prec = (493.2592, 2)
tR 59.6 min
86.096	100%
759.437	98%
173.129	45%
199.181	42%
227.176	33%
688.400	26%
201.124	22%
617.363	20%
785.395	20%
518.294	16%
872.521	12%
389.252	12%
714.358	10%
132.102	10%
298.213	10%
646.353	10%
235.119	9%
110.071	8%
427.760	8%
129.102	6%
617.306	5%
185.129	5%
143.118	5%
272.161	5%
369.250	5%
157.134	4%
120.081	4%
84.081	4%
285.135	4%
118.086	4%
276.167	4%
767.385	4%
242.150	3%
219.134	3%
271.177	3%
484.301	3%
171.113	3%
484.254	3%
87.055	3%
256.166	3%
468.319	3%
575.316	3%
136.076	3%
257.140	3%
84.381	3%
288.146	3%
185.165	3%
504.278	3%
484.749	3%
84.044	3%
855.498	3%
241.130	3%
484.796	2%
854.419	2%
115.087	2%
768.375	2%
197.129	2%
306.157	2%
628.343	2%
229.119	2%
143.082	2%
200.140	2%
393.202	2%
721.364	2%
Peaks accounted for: 132.102 [y1 +L] | 219.134 [y2 +S] | 617.306 [y5 +HFN] | 714.358 [y6 +P] | 785.395 [y7 +A] | 393.202 [y7++] | 201.124 [b2 +SL] | 272.161 [b3 +A] | 767.385 [b7] | 854.419 [b8 +S] | 768.375 [y7-NH3] | 173.129 [a2] | 484.254 [prec-H2O++] | 484.749 [prec-NH3++] | 306.157 [int(APH)] | 86.096 [immonium L/I] | 87.055 [immonium N] | 110.071 [immonium H] | 120.081 [immonium F]
Peptide matches:
1. SLAPHFNSL | 0.99
PTMs: none
Calculated monoisotopic mass: 984.5029 Da
Matched intensity: 39%
Backbone bonds with an ion: 5 of 8
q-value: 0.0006
Protein's organism: Homo sapiens
Observed mass: 984.504 Da
Residues whose order the peaks leave open: S1-L2, H5-N7
Likely co-fragmented peptide: ILAAVETRL, charge 2, m/z 493.31; its peaks: 227.176 [b2] | 298.213 [b3] | 369.250 [b4] | 389.252 [y3] | 468.319 [b5] | 518.294 [y4] | 617.363 [y5] | 688.400 [y6] | 759.437 [y7] | 872.521 [y8]

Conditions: Sample: Homo sapiens. Sample conditions: run type: fraction series; strain: SK-N-MC expressing HLA-A*02:01; material: cells; health: Ewing sarcoma; treatment: interferon gamma; dose: 100 IU/mL; time: 24 h; extract: HLA class I peptides (bb7.2 immunoprecipitation); fraction: 1. A protease was not used on the sample before the peptides were measured. How were the spectra acquired? On Orbitrap Fusion, using HCD.